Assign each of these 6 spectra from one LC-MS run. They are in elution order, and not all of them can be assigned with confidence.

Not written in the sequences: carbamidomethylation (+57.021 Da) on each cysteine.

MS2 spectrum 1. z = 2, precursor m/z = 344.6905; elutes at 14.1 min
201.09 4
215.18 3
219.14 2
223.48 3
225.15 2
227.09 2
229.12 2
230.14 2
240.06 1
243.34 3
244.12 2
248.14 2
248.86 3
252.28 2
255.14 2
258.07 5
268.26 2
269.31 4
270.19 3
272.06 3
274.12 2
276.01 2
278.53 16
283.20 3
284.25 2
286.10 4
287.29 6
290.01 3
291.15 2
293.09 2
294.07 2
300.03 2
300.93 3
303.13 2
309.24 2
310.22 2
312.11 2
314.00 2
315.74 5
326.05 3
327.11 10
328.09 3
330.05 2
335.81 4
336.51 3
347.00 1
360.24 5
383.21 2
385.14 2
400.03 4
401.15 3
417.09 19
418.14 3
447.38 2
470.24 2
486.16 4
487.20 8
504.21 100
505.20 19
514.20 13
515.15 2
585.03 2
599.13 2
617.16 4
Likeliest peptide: ALSGGQR
Match confidence: strong, 95%
Mods: none | Monoisotopic mass: 687.3664 Da | Explained intensity: 50% | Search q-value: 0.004 | Residues whose order the peaks leave open: A1-L2
Peak labels:
201.09 4 ?
215.18 3 ?
219.14 2 ?
223.48 3 ?
225.15 2 ?
227.09 2 ?
229.12 2 ?
230.14 2 ?
240.06 1 ?
243.34 3 ?
244.12 2 ?
248.14 2 ?
248.86 3 ?
252.28 2 ?
255.14 2 ?
258.07 5 ?
268.26 2 ?
269.31 4 ?
270.19 3 ?
272.06 3 b3
274.12 2 ?
276.01 2 ?
278.53 16 ?
283.20 3 ?
284.25 2 ?
286.10 4 ?
287.29 6 ?
290.01 3 ?
291.15 2 ?
293.09 2 ?
294.07 2 ?
300.03 2 ?
300.93 3 ?
303.13 2 y2
309.24 2 ?
310.22 2 ?
312.11 2 ?
314.00 2 ?
315.74 5 ?
326.05 3 ?
327.11 10 ?
328.09 3 ?
330.05 2 ?
335.81 4 ?
336.51 3 ?
347.00 1 ?
360.24 5 y3
383.21 2 ?
385.14 2 ?
400.03 4 ?
401.15 3 ?
417.09 19 y4
418.14 3 y4+i
447.38 2 ?
470.24 2 ?
486.16 4 ?
487.20 8 ?
504.21 100 y5
505.20 19 y5+i
514.20 13 b6
515.15 2 b6+i
585.03 2 ?
599.13 2 ?
617.16 4 ?

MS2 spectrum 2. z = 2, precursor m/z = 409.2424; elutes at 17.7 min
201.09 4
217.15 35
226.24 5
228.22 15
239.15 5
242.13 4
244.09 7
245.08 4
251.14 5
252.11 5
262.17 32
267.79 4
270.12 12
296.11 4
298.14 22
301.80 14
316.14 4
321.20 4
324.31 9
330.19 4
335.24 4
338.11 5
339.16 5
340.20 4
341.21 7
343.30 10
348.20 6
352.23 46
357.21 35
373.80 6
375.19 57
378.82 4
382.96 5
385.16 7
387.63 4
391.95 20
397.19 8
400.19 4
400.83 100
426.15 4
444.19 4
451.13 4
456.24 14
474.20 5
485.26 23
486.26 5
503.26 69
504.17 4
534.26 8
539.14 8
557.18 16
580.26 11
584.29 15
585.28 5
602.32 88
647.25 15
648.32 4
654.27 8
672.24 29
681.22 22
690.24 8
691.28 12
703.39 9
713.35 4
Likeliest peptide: unassigned

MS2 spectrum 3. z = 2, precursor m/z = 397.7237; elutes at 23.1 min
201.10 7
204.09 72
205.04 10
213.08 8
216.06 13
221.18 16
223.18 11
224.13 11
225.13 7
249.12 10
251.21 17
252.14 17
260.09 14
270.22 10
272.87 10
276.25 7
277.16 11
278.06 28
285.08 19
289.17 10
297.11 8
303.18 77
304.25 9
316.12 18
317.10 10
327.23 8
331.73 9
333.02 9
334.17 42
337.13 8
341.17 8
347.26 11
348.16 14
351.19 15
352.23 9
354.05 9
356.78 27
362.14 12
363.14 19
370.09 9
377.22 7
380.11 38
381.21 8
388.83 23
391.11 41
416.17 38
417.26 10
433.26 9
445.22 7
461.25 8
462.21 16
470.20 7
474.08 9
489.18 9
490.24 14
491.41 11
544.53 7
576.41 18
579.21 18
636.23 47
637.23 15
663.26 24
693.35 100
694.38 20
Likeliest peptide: TGGYLVGK
Match confidence: strong, 90%
Mods: none | Monoisotopic mass: 793.4334 Da | Explained intensity: 40% | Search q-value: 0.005 | Residues whose order the peaks leave open: G7-K8
Peak labels:
201.10 7 ?
204.09 72 y2
205.04 10 ?
213.08 8 ?
216.06 13 b3
221.18 16 ?
223.18 11 ?
224.13 11 ?
225.13 7 ?
249.12 10 ?
251.21 17 ?
252.14 17 ?
260.09 14 ?
270.22 10 ?
272.87 10 ?
276.25 7 ?
277.16 11 ?
278.06 28 ?
285.08 19 y3-H2O
289.17 10 ?
297.11 8 ?
303.18 77 y3
304.25 9 ?
316.12 18 ?
317.10 10 ?
327.23 8 ?
331.73 9 ?
333.02 9 ?
334.17 42 ?
337.13 8 ?
341.17 8 ?
347.26 11 ?
348.16 14 ?
351.19 15 ?
352.23 9 ?
354.05 9 ?
356.78 27 ?
362.14 12 ?
363.14 19 ?
370.09 9 ?
377.22 7 ?
380.11 38 ?
381.21 8 ?
388.83 23 precursor-H2O²⁺
391.11 41 ?
416.17 38 y4
417.26 10 y4+i
433.26 9 ?
445.22 7 ?
461.25 8 ?
462.21 16 ?
470.20 7 ?
474.08 9 b5-H2O
489.18 9 ?
490.24 14 ?
491.41 11 ?
544.53 7 ?
576.41 18 ?
579.21 18 y5
636.23 47 y6
637.23 15 y6+i
663.26 24 ?
693.35 100 y7
694.38 20 y7+i

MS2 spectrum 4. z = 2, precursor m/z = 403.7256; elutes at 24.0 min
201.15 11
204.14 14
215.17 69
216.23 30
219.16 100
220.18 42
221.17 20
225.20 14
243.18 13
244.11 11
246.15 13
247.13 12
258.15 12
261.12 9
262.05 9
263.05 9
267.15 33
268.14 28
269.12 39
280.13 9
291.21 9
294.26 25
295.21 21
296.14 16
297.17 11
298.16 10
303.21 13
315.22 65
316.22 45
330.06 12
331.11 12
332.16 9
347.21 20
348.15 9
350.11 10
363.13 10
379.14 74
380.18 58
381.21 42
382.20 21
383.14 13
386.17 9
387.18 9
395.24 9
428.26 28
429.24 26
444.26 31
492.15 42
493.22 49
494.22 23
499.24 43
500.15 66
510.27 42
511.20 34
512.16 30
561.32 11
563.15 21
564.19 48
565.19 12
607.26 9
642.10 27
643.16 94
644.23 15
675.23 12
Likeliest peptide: MNTLTVK
Match confidence: weak, 40%
Peak labels:
201.15 11 ?
204.14 14 ?
215.17 69 ?
216.23 30 ?
219.16 100 ?
220.18 42 ?
221.17 20 ?
225.20 14 ?
243.18 13 ?
244.11 11 ?
246.15 13 y2 or b2
247.13 12 ?
258.15 12 ?
261.12 9 ?
262.05 9 ?
263.05 9 ?
267.15 33 ?
268.14 28 ?
269.12 39 ?
280.13 9 ?
291.21 9 ?
294.26 25 ?
295.21 21 ?
296.14 16 ?
297.17 11 ?
298.16 10 ?
303.21 13 ?
315.22 65 ?
316.22 45 ?
330.06 12 b3-NH3
331.11 12 ?
332.16 9 ?
347.21 20 y3 or b3
348.15 9 ?
350.11 10 ?
363.13 10 ?
379.14 74 ?
380.18 58 ?
381.21 42 ?
382.20 21 ?
383.14 13 ?
386.17 9 ?
387.18 9 ?
395.24 9 ?
428.26 28 ?
429.24 26 ?
444.26 31 ?
492.15 42 ?
493.22 49 ?
494.22 23 ?
499.24 43 ?
500.15 66 ?
510.27 42 ?
511.20 34 ?
512.16 30 ?
561.32 11 y5 or b5
563.15 21 ?
564.19 48 ?
565.19 12 ?
607.26 9 ?
642.10 27 ?
643.16 94 ?
644.23 15 ?
675.23 12 y6

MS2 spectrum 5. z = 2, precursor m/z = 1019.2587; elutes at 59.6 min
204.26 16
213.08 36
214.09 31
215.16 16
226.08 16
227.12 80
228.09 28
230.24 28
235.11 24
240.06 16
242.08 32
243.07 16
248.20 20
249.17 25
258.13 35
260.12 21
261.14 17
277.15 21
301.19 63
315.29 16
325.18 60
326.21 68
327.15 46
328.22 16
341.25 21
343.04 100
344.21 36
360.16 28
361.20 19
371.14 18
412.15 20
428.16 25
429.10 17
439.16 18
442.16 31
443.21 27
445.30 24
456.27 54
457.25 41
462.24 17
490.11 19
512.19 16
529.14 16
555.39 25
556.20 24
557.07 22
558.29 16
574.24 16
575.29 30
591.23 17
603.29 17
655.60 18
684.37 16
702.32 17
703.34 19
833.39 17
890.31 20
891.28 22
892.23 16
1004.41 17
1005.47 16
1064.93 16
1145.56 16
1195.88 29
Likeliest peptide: no confident match

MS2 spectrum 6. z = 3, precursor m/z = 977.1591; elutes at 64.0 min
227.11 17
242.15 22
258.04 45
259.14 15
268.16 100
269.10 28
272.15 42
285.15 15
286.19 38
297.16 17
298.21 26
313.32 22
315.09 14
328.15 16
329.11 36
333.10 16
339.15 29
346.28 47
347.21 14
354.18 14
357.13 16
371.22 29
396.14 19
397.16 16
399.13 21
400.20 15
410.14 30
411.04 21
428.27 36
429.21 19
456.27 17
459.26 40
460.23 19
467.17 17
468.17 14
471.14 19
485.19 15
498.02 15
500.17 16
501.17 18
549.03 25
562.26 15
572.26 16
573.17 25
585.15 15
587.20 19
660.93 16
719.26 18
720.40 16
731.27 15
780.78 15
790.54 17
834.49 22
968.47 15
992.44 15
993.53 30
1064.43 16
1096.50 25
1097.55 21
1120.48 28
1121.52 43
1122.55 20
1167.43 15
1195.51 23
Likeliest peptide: no reliable match

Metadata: Source organism: Bacillus subtilis subsp. subtilis NCIB 3610 = ATCC 6051 = DSM 10. Sample details: strain: NCIB 3610; material: pellicle biofilm cells; time: 32 h. Digestion: trypsin. Spectra were acquired by HCD fragmentation. The fragment scans are low resolution (about ±0.5 m/z).